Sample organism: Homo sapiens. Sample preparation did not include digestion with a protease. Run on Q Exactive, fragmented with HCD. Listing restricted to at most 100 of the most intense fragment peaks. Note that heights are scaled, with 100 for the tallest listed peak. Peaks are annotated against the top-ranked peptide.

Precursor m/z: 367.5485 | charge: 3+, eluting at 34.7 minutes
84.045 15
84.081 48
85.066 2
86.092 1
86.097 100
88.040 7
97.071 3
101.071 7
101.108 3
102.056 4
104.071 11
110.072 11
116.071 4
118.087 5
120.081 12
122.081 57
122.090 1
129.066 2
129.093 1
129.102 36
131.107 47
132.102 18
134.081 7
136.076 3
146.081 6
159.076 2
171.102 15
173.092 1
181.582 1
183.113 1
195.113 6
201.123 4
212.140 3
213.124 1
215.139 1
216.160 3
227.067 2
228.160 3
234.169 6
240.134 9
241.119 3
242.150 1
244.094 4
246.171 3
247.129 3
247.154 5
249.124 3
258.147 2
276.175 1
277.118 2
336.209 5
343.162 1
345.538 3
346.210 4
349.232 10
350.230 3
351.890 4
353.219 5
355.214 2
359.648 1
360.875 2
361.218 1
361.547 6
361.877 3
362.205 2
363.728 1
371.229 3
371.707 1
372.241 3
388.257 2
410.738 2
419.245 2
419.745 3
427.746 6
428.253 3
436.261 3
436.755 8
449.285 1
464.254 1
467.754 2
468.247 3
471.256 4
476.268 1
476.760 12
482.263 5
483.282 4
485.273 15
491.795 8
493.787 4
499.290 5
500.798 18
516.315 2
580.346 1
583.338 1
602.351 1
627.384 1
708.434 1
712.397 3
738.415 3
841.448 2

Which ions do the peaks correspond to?
m/z 132.102: y1
m/z 247.129: y2
m/z 602.351: y5
m/z 258.147: b2
m/z 371.229: b3
m/z 499.290: b4
m/z 627.384: b5
m/z 363.728: b6++
m/z 485.273: b8++
m/z 712.397: y6-H2O
m/z 240.134: b2-H2O
m/z 241.119: b2-NH3
m/z 353.219: b3-H2O
m/z 482.263: b4-NH3
m/z 708.434: b6-H2O
m/z 355.214: b6-NH3++
m/z 419.245: b7-NH3++
m/z 476.268: b8-H2O++
m/z 476.760: b8-NH3++
m/z 101.108: a1
m/z 361.547: precursor-H2O+++
m/z 361.877: precursor-NH3+++
m/z 343.162: int VQD
m/z 471.256: int KVQD
m/z 84.045: Imm-E-H2O
m/z 84.081: Imm-K-NH3
m/z 86.097: Imm-L/I
m/z 88.040: Imm-D
m/z 101.071: Imm-Q
m/z 102.056: Imm-E

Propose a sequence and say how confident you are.
KELQKVQDI - 0.99

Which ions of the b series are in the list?
b2, b3, b4, b5, b6 and b8.

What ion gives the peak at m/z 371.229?
m/z 371.229: b3, the first 3 residues (KEL), charge 1+.

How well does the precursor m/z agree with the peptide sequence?
The deviation from the calculated m/z of 367.5485 is 0.0 ppm.